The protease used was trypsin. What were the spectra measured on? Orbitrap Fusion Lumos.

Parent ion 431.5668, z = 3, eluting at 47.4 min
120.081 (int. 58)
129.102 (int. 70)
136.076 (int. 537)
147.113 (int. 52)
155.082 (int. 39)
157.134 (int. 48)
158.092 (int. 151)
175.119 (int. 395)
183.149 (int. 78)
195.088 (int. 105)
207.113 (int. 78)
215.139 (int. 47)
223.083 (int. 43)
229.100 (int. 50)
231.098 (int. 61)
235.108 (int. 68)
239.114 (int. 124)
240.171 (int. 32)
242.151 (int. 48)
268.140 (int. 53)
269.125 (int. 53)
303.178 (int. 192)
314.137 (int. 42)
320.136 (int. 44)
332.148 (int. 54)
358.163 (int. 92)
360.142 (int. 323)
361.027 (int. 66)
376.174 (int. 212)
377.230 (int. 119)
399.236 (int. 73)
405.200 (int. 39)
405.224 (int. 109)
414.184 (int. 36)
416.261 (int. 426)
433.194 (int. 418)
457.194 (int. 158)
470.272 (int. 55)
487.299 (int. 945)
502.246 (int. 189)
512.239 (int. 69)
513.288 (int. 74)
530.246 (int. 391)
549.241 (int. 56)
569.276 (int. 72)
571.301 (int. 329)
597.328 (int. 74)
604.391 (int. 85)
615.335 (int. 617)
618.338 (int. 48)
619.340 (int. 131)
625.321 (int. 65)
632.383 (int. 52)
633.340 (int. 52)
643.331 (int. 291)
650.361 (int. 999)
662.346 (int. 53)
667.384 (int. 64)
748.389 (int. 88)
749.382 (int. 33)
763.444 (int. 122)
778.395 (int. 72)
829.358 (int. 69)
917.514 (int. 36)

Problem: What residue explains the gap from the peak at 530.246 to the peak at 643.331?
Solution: Delta = 113.085; match: leucine or isoleucine (L/I) (residue mass 113.084).

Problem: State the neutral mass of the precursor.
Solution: That works out to 1291.679 Da: (m/z − 1.00728) × 3.

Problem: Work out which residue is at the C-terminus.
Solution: It is arginine (R).

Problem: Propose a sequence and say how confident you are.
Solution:
1) THHGPIYALQR | near certain, 99%

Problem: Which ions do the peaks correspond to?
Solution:
mz,ion
650.361,y5
487.299,y4
615.335,a6
136.076,imm. Y
416.261,y3
433.194,b4
175.119,y1
530.246,b5
643.331,b6
376.174,b3
303.178,y2
158.092,y1-NH3
239.114,b2
763.444,y6
405.224,int(HGPI)
195.088,int(HG)
358.163,b3-H2O
207.113,int(YA-CO)
399.236,y3-NH3
512.239,b5-H2O
235.108,int(YA)
625.321,b6-H2O
470.272,y4-NH3
332.148,int(HHG)
633.340,y5-NH3
242.151,int(LQ)
405.200,a4
155.082,int(GP)
917.514,y8

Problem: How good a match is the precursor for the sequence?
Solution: The error is 0.0 ppm relative to the theoretical m/z of 431.5668.